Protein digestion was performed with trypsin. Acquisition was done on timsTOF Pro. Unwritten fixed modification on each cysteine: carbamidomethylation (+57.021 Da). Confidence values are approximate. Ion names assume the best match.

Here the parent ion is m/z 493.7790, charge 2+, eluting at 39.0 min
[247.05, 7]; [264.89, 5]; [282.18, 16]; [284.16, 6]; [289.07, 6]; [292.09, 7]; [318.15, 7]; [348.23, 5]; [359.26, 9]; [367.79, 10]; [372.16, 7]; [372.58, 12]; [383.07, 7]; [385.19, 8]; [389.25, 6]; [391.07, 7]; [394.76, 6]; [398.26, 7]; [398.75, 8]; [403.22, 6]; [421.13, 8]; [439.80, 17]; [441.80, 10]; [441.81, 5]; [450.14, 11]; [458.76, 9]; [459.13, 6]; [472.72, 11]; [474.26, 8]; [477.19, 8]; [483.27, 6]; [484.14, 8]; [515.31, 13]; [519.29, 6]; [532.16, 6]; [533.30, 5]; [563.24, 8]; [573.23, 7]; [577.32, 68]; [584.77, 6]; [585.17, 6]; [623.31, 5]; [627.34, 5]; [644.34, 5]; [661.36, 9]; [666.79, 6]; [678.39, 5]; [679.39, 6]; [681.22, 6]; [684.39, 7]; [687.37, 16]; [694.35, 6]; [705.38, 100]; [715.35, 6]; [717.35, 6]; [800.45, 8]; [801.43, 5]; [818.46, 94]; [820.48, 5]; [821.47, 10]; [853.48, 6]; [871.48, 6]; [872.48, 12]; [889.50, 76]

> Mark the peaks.
389.25  y3 +ITR
577.32  y5 +ST
705.38  y6 +Q
818.46  y7 +L
889.50  y8 +A
282.18  b3 +PAL
687.37  y6-18
800.45  y7-18
801.43  y7-17
871.48  y8-18
872.48  y8-17
403.22  STIT internal

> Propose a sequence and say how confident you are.
* PALQSTITR | 99%

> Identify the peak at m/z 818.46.
The peak at m/z 818.46 comes from y7, that is, the last 7 residues (LQSTITR), charge 1+.